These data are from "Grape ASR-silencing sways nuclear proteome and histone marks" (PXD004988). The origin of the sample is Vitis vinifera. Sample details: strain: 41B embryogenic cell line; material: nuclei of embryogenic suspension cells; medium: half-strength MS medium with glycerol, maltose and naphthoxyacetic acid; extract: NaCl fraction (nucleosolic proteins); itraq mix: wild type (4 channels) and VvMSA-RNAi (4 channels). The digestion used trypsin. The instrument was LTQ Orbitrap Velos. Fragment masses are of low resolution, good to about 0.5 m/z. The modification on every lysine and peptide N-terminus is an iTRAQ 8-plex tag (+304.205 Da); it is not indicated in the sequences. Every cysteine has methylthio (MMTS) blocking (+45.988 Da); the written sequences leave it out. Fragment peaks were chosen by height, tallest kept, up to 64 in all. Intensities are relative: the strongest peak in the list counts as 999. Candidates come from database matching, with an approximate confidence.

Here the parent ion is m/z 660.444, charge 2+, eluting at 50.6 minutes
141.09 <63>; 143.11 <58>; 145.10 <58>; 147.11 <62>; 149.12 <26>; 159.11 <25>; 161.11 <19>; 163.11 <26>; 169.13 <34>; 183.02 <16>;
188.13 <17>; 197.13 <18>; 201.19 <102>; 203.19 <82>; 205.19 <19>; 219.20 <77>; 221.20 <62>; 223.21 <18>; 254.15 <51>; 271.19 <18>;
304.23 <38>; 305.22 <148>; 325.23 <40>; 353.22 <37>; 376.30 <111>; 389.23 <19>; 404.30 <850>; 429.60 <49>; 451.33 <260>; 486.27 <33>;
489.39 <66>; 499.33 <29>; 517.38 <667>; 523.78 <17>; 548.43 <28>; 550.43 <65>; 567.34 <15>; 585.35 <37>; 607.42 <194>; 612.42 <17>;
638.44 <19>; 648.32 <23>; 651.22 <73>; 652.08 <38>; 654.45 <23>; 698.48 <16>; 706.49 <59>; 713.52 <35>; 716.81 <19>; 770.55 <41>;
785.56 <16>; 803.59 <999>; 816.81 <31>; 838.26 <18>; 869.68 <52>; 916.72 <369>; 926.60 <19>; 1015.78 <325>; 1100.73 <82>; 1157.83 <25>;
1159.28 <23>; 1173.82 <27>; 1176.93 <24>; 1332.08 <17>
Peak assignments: 451.33 y(1) +K; 550.43 y(2) +V; 607.42 y(3) +G; 706.49 y(4) +V; 803.59 y(5) +P; 916.72 y(6) +I; 404.30 b(1) +V; 517.38 b(2) +I; 713.52 b(4) +PV; 770.55 b(5) +G; 869.68 b(6) +V; 499.33 b(2)-18; 376.30 a(1); 489.39 a(2)
Candidate: VIPVGVK
Posterior probability: 98%
Modifications: only the fixed ones
Elemental formula: C48[13C]14H110N14[15N]2O14
Monoisotopic mass: 1318.8798 Da
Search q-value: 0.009
Protein: 10 kDa chaperonin, mitochondrial (VitviT2T_000414, A0ABY9BCH1)
Protein positions: 55-61
Species: Vitis vinifera
Neutral mass: 1318.873 Da
Stretches of unproven order: none